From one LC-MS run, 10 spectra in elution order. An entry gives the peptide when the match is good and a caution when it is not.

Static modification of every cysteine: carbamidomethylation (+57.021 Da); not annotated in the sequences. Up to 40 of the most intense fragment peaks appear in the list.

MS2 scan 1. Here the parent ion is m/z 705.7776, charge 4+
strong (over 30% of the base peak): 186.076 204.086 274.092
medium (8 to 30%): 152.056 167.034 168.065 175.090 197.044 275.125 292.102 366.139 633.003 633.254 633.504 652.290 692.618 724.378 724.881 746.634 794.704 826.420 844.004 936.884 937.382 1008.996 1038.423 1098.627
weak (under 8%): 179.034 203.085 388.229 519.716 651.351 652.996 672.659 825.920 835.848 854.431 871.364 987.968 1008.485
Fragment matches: -
Proposed peptide: unassigned

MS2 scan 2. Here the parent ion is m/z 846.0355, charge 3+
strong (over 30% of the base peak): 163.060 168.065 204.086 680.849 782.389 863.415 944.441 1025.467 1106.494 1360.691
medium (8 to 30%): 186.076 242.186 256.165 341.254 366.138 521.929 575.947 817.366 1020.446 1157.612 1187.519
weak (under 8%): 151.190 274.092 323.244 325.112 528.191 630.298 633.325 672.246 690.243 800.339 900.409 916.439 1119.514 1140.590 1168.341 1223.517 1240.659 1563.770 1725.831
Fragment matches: 168.07 = HexNAc-2H2O oxonium; 186.08 = HexNAc-H2O oxonium; 204.09 = HexNAc oxonium; 242.19 = b2; 323.24 = b3-H2O; 341.25 = b3; 366.14 = HexHexNAc oxonium; 521.93 = Y2 3+; 528.19 = Hex2HexNAc oxonium; 575.95 = Y3 3+; 680.85 = Y1 2+; 782.39 = Y2 2+; 800.34 = y7-NH3; 817.37 = y7; 863.42 = Y3 2+; 916.44 = y8; 944.44 = Y4 2+; 1025.47 = Y5 2+; 1157.61 = Y0; 1360.69 = Y1; 1563.77 = Y2; 1725.83 = Y3
Proposed peptide: LKVPESENNK with an N-glycan of about 1378 Da, composition not settled, probable

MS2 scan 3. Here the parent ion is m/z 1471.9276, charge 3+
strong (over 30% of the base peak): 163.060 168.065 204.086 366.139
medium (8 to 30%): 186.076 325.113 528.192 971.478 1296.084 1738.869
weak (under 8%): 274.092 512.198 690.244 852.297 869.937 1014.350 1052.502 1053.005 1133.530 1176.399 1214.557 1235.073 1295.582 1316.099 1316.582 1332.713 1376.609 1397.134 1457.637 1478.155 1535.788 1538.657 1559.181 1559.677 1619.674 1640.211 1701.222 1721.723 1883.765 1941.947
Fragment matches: -
Proposed peptide: none found

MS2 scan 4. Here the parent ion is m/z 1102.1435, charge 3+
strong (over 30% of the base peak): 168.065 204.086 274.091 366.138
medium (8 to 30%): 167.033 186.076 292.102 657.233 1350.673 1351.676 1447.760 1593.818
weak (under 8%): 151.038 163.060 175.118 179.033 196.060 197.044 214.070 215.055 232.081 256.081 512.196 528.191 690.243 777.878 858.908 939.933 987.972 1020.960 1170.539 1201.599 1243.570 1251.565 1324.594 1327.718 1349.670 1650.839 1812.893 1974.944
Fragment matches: -
Proposed peptide: none found

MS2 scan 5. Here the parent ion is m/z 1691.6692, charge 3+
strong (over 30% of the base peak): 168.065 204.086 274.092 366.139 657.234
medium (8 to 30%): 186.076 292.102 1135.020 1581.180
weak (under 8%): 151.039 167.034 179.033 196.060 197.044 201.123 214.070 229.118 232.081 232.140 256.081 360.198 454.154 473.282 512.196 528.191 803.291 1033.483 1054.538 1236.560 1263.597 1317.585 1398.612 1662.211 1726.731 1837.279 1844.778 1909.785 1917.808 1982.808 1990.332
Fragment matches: 168.07 = HexNAc-2H2O oxonium; 186.08 = HexNAc-H2O oxonium; 201.12 = a2; 204.09 = HexNAc oxonium; 229.12 = b2; 232.14 = y2; 274.09 = NeuAc-H2O oxonium; 292.10 = NeuAc oxonium; 360.20 = y3; 366.14 = HexHexNAc oxonium; 473.28 = y4; 512.20 = HexHexNAcFuc oxonium; 528.19 = Hex2HexNAc oxonium; 657.23 = HexHexNAcNeuAc oxonium; 1033.48 = Y0 2+; 1054.54 = y10; 1135.02 = Y1 2+; 1236.56 = Y2 2+; 1317.59 = Y3 2+; 1398.61 = Y4 2+
Proposed peptide: DIVEYYNDSNGSHVLQGR with an N-glycan of composition HexNAc5Hex6Fuc1NeuAc3 (+3007.058 Da); the site is not settled, probable

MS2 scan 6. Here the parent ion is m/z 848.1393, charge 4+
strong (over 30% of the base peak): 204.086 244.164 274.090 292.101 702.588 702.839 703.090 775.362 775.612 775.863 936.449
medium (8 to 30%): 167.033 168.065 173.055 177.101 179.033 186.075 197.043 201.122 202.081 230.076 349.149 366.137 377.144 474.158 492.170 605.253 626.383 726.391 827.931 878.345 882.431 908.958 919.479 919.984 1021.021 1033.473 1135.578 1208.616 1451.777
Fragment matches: -
Proposed peptide: not identified

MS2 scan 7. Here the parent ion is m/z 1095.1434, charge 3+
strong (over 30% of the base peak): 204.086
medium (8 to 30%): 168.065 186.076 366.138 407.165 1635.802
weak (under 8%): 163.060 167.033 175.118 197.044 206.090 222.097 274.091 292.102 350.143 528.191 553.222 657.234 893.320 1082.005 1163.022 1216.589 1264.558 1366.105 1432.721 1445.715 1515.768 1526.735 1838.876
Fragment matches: -
Proposed peptide: unidentified

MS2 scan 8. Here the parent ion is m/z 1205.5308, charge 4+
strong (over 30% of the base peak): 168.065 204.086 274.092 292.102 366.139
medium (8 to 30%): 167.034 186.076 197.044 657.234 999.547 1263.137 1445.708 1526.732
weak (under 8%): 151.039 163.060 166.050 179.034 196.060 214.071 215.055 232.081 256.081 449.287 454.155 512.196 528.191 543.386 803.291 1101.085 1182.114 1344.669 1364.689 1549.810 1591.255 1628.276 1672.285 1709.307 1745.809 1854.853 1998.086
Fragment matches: -
Proposed peptide: unknown

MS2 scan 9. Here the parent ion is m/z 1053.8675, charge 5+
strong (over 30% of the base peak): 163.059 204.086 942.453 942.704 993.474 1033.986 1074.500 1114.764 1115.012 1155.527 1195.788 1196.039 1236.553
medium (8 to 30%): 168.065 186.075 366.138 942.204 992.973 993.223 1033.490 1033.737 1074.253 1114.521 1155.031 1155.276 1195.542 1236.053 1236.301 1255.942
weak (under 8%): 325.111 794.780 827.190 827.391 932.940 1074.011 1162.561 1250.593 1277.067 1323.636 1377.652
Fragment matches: -
Proposed peptide: unknown

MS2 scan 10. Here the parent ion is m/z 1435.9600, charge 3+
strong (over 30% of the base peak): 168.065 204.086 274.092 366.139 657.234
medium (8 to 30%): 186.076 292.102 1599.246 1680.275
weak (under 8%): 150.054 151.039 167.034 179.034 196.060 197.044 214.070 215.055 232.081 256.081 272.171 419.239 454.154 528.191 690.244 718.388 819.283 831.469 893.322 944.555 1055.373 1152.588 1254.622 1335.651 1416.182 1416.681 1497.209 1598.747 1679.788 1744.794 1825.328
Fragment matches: -
Proposed peptide: no confident match

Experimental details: The proteins underwent trypsin digestion. For these spectra the fragmentation method was HCD.